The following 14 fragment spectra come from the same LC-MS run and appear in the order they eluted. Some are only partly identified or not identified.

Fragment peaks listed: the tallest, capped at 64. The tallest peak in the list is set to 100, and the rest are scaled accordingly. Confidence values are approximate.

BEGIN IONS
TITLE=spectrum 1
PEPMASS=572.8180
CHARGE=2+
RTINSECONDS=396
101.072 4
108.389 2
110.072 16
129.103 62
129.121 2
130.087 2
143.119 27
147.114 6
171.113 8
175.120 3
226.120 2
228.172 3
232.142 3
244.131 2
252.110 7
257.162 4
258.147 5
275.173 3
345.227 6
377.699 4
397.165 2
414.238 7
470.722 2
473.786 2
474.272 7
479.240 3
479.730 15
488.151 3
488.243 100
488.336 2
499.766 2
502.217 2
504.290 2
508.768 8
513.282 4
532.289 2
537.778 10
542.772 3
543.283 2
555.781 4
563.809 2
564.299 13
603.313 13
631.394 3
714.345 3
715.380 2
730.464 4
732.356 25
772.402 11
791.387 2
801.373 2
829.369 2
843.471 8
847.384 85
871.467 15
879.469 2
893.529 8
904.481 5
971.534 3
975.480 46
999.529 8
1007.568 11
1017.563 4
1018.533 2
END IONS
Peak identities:
immonium Q	101.072
immonium H	110.072
y1-H2O	129.103
y1-NH3	130.087
y1	147.114
b2	252.110
b3-H2O	397.165
b8²⁺	499.766
y8²⁺	504.290
p-H2O²⁺	563.809
y5	631.394
y6	730.464
y7	893.529
y8	1007.568
Peptide candidates: {"HNYVQSIRK": "fairly confident, 90%"}
Formula: C50H81N17O14
Precursor error: +5.7 ppm
Species: Acididesulfobacillus acetoxydans
Order not shown by the fragments: Q5-R8
Probable second peptide in the scan: AVKDEEEIGR/2 at m/z 573.30, with b2 171.113, y1 175.120, y2 232.142, y3 345.227, b4 414.238, y4 474.272, b5 543.283, y5 603.313, y6 732.356, b7 801.373, y7 847.384, y8 975.480

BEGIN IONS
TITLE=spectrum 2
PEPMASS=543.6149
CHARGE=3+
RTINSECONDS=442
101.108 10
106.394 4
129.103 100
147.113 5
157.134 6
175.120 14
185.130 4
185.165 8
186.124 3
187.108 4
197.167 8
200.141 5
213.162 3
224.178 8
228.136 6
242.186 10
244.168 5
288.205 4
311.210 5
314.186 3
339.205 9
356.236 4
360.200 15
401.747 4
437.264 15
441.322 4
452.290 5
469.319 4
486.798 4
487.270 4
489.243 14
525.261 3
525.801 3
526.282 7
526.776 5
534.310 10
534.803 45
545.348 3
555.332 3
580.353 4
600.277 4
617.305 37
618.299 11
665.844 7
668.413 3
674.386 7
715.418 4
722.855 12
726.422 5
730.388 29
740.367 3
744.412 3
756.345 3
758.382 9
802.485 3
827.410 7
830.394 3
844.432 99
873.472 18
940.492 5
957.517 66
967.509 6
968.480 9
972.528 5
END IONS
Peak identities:
immonium K	101.108
y1-H2O	129.103
y1	147.113
a2	157.134
b2	185.130
b5-H2O	534.310
y11²⁺	617.305
y12²⁺	665.844
y13²⁺	722.855
y14²⁺	758.382
Peptide candidates: {"LANPRSEADEAAEKK": "fairly confident, 90%"}
Formula: C67H113N21O26
Precursor error: +3.9 ppm
Species: Acididesulfobacillus acetoxydans
Order not shown by the fragments: R5-K14
Probable second peptide in the scan: KLNLQEGQR/2 at m/z 543.31, with y1 175.120, b2 242.186, y3 360.200, b4 469.319, y4 489.243, b6 726.422, y6 730.388, y7 844.432, y8 957.517

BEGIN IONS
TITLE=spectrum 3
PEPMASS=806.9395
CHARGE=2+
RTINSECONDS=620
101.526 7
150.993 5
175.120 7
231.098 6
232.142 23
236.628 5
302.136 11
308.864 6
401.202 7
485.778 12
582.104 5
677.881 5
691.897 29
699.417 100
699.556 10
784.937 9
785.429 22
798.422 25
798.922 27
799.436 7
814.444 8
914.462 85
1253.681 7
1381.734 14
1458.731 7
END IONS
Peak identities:
y1	175.120
b2	231.098
y2	232.142
b3	302.136
b4	401.202
y8²⁺	485.778
y12²⁺	691.897
y6	699.417
p-NH3²⁺	798.422
p-NH3²⁺ 13C	798.922
b7	799.436
y7	814.444
b8	914.462
b12	1381.734
Peptide candidates: {"TEAVIERDPKLEGR": "confident, 99%"}
Formula: C68H117N21O24
Precursor error: +4.0 ppm
Species: Acididesulfobacillus acetoxydans
Order not shown by the fragments: T1-E2, I5-E6, P9-E12

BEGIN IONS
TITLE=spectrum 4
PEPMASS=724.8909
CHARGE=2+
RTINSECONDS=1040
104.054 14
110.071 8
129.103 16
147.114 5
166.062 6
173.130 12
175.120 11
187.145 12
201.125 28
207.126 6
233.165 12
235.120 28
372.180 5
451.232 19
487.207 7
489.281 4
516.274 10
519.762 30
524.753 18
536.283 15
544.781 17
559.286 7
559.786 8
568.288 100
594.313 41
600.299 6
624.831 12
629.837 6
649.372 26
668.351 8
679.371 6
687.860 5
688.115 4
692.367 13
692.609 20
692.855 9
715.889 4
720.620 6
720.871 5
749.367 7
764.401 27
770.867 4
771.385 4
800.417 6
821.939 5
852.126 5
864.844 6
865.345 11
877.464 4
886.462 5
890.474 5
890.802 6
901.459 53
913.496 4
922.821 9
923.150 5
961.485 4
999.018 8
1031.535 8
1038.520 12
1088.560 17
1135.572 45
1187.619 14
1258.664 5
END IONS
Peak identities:
immonium H	110.071
a2	173.130
y1	175.120
b2	201.125
internal PH-CO	207.126
internal PH	235.120
internal PHH	372.180
y7²⁺	451.232
internal PHHD	487.207
y8²⁺	519.762
y4	536.283
y9-H2O²⁺	559.286
y9-H2O²⁺ 13C	559.786
y9²⁺	568.288
y10²⁺	624.831
y5	649.372
p-H2O²⁺	715.889
y6	764.401
b7	800.417
y7	901.459
b8	913.496
y8	1038.520
y9	1135.572
Peptide candidates: {"SLLPHHDLPTYR": "confident, 99%"}
Formula: C66H101N19O18
Precursor error: +6.9 ppm
Species: Acididesulfobacillus acetoxydans
Order not shown by the fragments: S1-L2, P9-Y11

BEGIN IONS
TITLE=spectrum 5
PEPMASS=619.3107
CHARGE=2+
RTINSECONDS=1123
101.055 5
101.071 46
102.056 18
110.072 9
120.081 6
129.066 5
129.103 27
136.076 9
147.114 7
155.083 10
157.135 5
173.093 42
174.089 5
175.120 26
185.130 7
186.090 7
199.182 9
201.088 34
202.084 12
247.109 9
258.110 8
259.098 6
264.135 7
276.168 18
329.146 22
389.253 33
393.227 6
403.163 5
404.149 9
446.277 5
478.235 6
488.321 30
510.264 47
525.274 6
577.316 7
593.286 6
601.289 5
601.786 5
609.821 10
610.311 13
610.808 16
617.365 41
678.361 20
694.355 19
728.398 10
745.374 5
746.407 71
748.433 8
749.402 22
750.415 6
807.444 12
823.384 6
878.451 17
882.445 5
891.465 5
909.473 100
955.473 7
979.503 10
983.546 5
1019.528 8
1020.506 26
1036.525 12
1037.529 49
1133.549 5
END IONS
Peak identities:
immonium Q	101.071
immonium E	102.056
immonium Y	136.076
a2	173.093
y1	175.120
b2	201.088
internal EQ	258.110
y2	276.168
b3	329.146
y3	389.253
y4	488.321
y8-H2O²⁺	510.264
y5	617.365
y6-H2O	728.398
y6	746.407
y7-H2O	891.465
y7	909.473
y8-H2O	1019.528
y8-NH3	1020.506
y8	1037.529
Peptide candidates: {"AEQYEEVLTR": "confident, 99%"}
Formula: C53H84N14O20
Precursor error: +6.6 ppm
Species: Acididesulfobacillus acetoxydans
Order not shown by the fragments: A1-E2

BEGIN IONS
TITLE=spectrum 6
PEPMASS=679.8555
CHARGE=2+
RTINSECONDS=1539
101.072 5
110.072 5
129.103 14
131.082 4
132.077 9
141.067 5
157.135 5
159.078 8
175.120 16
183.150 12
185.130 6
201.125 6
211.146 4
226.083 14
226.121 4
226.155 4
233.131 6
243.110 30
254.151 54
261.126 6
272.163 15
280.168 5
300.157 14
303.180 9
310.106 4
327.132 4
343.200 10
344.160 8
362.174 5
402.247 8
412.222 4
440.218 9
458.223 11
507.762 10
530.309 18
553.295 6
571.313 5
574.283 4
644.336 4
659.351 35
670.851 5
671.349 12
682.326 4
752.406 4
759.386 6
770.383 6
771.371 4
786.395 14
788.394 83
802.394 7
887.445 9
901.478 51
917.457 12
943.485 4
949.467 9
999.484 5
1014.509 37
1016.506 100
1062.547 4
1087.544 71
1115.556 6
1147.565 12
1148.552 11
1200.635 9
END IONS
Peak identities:
immonium Q	101.072
a2	131.082
b2-H2O	141.067
internal LA-CO	157.135
b2	159.078
y1	175.120
internal LA	185.130
b3-H2O	254.151
b3	272.163
internal LAD	300.157
y2	303.180
b4	343.200
y3	402.247
b5-H2O	440.218
b5	458.223
y4	530.309
b6-H2O	553.295
b6	571.313
y5	659.351
p-H2O²⁺	670.851
y6-H2O	770.383
y6-NH3	771.371
y6	788.394
y7	901.478
y8-NH3	999.484
y8	1016.506
y9	1087.544
y10	1200.635
Peptide candidates: {"GTLADIEEQVQR": "confident, 99%"}
Formula: C56H95N17O22
Precursor error: +9.3 ppm
Species: Acididesulfobacillus acetoxydans
Order not shown by the fragments: G1-T2
Probable second peptide in the scan: NQTPPAEWTWK/2 at m/z 679.33, with b2 243.110, b3 344.160, y7 917.457, y8 1014.509, y9 1115.556

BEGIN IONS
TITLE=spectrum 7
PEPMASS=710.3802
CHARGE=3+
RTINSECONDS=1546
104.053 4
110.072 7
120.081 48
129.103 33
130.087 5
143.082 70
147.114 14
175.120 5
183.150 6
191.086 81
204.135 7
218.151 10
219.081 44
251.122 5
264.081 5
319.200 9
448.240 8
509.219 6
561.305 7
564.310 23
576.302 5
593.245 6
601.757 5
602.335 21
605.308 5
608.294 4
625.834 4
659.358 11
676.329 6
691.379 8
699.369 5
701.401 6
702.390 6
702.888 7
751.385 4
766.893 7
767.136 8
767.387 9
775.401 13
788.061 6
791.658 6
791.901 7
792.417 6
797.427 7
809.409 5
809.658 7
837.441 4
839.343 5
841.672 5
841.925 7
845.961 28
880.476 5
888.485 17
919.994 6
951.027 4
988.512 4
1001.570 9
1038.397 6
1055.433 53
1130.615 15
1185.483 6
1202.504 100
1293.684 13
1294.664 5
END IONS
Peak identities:
immonium H	110.072
immonium F	120.081
y1-H2O	129.103
y1-NH3	130.087
y1	147.114
y2	204.135
y7	691.379
b8	767.387
y8-NH3	775.401
b9	880.476
Peptide candidates: {"GPHGVTAFLVDKDTPGFSVGK": "fairly confident, 90%"}
Formula: C97H149N25O29
Precursor error: +11.0 ppm
Species: Acididesulfobacillus acetoxydans
Order not shown by the fragments: G1-F8, V10-T14, P15-V19

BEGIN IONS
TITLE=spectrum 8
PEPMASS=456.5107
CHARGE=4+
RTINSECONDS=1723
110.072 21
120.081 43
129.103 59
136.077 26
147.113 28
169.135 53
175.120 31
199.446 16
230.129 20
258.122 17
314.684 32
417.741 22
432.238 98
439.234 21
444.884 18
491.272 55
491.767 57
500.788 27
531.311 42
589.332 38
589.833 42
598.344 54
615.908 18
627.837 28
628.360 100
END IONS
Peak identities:
immonium H	110.072
immonium F	120.081
y1	175.120
b2-H2O	258.122
y5²⁺	314.684
b7-H2O²⁺	417.741
y3	432.238
b8-H2O²⁺	491.272
b8-NH3²⁺	491.767
y4	531.311
b10-H2O²⁺	589.332
b10-H2O²⁺ 13C	589.833
b10²⁺	598.344
y5	628.360
Peptide candidates: {"QFKPITHFPVPVAWR": "fairly confident, 90%"}
Formula: C90H131N23O18
Precursor error: +5.2 ppm
Species: Acididesulfobacillus acetoxydans
Order not shown by the fragments: Q1-V10, A13-W14

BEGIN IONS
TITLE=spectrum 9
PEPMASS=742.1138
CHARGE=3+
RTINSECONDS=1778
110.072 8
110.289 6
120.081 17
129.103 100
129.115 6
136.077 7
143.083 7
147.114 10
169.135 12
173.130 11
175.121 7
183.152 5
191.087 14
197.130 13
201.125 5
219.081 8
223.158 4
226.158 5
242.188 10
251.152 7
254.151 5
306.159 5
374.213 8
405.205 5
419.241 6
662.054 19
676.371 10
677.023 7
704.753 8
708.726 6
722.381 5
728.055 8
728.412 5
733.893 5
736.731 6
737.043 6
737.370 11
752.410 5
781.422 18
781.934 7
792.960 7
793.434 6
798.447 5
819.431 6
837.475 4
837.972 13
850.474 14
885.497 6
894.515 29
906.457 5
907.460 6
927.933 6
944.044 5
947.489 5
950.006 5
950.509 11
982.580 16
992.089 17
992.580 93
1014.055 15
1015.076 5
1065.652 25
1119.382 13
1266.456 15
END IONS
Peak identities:
immonium F	120.081
y1-H2O	129.103
immonium R	129.115
y1	147.114
b2	242.188
y3	405.205
y13²⁺	752.410
y15²⁺	837.475
y16-NH3²⁺	885.497
y8	906.457
y18²⁺	992.089
Peptide candidates: {"IKPVLLGLSQRLPGTFVEEK": "fairly confident, 90%"}
Formula: C103H174N26O28
Precursor error: +9.2 ppm
Species: Acididesulfobacillus acetoxydans
Order not shown by the fragments: I1-K2, P3-L5, L6-G7, L8-L12, P13-V17

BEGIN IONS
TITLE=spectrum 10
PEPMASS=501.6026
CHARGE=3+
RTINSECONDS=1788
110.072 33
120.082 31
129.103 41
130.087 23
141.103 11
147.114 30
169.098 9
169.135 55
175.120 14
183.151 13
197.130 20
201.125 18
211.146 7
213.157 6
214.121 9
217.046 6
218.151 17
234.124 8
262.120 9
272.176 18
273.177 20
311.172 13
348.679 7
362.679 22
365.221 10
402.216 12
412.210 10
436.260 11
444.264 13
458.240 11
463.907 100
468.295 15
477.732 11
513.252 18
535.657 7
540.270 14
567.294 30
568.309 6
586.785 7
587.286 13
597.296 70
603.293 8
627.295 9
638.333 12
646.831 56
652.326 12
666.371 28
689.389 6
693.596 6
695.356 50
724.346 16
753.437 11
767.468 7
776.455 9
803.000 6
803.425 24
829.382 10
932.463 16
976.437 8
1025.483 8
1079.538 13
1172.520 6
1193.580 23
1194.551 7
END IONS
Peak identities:
immonium H	110.072
immonium F	120.082
y1-H2O	129.103
y1-NH3	130.087
y1	147.114
internal PV-CO	169.135
a2	183.151
internal PV	197.130
y2-NH3	201.125
b2	211.146
internal VN	214.121
y2	218.151
internal NF-CO	234.124
internal NF	262.120
internal PVN	311.172
y3	365.221
y7²⁺	402.216
y4	436.260
internal PVNF	458.240
y12³⁺	463.907
internal FEHV	513.252
y9²⁺	540.270
y5	567.294
internal PVNFE	587.286
y10²⁺	597.296
y11²⁺	646.831
y6	666.371
y12²⁺	695.356
internal PVNFEH	724.346
y7	803.425
y8	932.463
y9	1079.538
y10	1193.580
Peptide candidates: {"IPVNFEHVMAFAK": "confident, 99%"}
Formula: C71H107N17O17S
Precursor error: +7.2 ppm
Species: Acididesulfobacillus acetoxydans
Order not shown by the fragments: none

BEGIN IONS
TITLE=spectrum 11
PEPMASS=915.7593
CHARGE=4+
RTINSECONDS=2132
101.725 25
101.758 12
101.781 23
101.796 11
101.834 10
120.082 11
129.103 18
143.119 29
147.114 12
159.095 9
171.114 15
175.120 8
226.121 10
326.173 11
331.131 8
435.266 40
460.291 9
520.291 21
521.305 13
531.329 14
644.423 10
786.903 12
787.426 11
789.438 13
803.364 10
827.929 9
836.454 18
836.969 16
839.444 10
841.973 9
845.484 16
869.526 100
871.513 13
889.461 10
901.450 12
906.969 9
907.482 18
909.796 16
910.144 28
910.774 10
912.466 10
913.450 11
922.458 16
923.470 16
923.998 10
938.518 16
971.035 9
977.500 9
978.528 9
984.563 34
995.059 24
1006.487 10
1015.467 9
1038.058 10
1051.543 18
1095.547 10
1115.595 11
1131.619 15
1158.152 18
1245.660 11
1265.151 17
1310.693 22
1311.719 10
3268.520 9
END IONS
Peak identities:
immonium F	120.082
a2	143.119
b2	171.114
y1	175.120
internal PLD	326.173
y8²⁺	435.266
y4	460.291
y5	531.329
y6	644.423
y15-NH3²⁺	827.929
y15²⁺	836.454
y8	869.526
b18²⁺	938.518
y9	984.563
b19²⁺	995.059
y10	1131.619
y11	1245.660
Peptide candidates: {"GIEPDVQVKLPKGENATVLPLDTNFDPQLATALR": "fairly confident, 90%"}
Formula: C163H267N43O52
Precursor error: +13.9 ppm
Species: Acididesulfobacillus acetoxydans
Order not shown by the fragments: G1-I2, E3-V18, P20-T23, P27-Q28, T31-L33

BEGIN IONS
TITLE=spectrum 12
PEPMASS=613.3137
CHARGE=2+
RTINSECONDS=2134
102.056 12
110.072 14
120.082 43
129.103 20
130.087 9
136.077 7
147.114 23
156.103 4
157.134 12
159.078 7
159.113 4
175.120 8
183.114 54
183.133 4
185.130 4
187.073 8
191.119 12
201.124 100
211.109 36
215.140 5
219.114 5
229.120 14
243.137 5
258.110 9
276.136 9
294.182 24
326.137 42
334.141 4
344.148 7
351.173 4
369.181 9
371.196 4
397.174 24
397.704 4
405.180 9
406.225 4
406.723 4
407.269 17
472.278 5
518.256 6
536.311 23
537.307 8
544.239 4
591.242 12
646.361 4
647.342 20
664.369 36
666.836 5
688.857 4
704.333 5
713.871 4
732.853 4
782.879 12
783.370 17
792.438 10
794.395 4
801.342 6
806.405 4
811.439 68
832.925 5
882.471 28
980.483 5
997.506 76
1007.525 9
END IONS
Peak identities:
a1	102.056
immonium F	120.082
y1-H2O	129.103
y1-NH3	130.087
y1	147.114
internal DA-CO	159.078
internal DA	187.073
internal AF-CO	191.119
a2	201.124
b2-H2O	211.109
internal EL-CO	215.140
internal AF	219.114
b2	229.120
internal EL	243.137
internal QE	258.110
internal FQ	276.136
y2	294.182
b3-H2O	326.137
internal DAF	334.141
b3	344.148
internal QEL	371.196
b4-H2O	397.174
y6-NH3²⁺	397.704
internal FQE	405.180
y6²⁺	406.225
y3	407.269
y4	536.311
b5-H2O	544.239
y5-H2O	646.361
y5-NH3	647.342
y5	664.369
b7-H2O	801.342
y6	811.439
y7	882.471
y8-NH3	980.483
y8	997.506
Peptide candidates: {"EVDAFQELFK": "confident, 99%"}
Formula: C57H84N12O18
Precursor error: +8.3 ppm
Species: Acididesulfobacillus acetoxydans
Order not shown by the fragments: E1-V2

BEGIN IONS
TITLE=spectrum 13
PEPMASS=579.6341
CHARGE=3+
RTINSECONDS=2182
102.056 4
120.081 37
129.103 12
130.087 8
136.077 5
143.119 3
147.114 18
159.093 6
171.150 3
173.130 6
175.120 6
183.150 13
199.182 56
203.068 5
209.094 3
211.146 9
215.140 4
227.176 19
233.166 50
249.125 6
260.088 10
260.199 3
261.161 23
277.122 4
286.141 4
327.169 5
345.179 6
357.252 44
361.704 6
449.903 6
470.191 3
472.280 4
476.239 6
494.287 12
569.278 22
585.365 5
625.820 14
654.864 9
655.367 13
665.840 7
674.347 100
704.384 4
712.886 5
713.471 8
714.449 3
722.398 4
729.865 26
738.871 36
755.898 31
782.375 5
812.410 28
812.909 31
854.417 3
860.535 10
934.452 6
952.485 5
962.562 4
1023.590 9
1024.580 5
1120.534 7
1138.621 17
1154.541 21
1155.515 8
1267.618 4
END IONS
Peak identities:
immonium E	102.056
immonium F	120.081
immonium Y	136.077
immonium W	159.093
y1	175.120
internal PI-CO	183.150
internal PI	211.146
a2	233.166
internal FE-CO	249.125
b2	261.161
internal FE	277.122
y5²⁺	361.704
y10³⁺	449.903
y7²⁺	476.239
y3	494.287
y8²⁺	569.278
y9²⁺	625.820
y10-NH3²⁺	665.840
y10²⁺	674.347
y5-H2O	704.384
y5	722.398
y11-H2O²⁺	729.865
y11²⁺	738.871
y12²⁺	812.410
y12²⁺ 13C	812.909
y7-NH3	934.452
y8-NH3	1120.534
Peptide candidates: {"LFEPIWNDLDRYR": "confident, 99%"}
Formula: C81H117N21O22
Precursor error: +7.1 ppm
Species: Acididesulfobacillus acetoxydans
Order not shown by the fragments: N7-D8, L9-D10, R11-Y12
Probable second peptide in the scan: LLSDGLDYFKIDPLK/3 at m/z 579.66, with y1 147.114, b2 227.176, y2 260.199, y3 357.252, y4 472.280, y5 585.365, y7 860.535, y8 1023.590, y9 1138.621

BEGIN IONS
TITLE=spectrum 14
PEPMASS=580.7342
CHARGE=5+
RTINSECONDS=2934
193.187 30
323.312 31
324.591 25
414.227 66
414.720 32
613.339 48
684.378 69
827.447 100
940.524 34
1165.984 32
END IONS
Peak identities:
y8²⁺	414.227
b5	613.339
b6	684.378
y8	827.447
y9	940.524
Peptide candidates: {"IRVEDAVGSVLLHDLTQILPGESKGPR": "tentative, 60%", "anything else": "tentative, 40%"}

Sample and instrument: The sample is from Acididesulfobacillus acetoxydans. Sample details: strain: DSM 29876; material: cells; medium: anoxic basal medium with glycerol and yeast extract; time: mid-exponential phase; treatment: nitrate as electron acceptor (20 mM nitrate). Proteins were digested with trypsin. Acquisition details: instrument Orbitrap Exploris 480, fragmentation HCD.